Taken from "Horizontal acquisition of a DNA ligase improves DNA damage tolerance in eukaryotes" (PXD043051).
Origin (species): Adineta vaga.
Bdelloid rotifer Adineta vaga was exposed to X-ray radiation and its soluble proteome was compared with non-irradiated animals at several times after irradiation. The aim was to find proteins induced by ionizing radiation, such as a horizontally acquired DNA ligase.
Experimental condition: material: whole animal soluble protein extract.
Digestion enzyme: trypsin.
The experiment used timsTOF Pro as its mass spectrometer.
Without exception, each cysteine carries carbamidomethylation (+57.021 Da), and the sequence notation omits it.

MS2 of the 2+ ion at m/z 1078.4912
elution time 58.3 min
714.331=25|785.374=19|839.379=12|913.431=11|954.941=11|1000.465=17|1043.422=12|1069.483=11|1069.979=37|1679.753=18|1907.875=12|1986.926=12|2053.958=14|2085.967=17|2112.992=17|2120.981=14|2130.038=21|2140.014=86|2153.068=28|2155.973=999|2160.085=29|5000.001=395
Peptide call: TFLDSYSNDLSQAHECIR
Estimated probability: 90%
Precursor mass error: +1.8 ppm
Intensity explained: 64%
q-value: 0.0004
Neutral mass: 2154.968 Da
Interpreted peaks: {"714.331": "y5+", "785.374": "y6+", "913.431": "y7+", "1000.465": "y8+", "1043.422": "b9+", "1069.483": "precursor-H2O++", "1069.979": "precursor-NH3++", "1679.753": "y14+", "1907.875": "y16+", "2155.973": "precursor+"}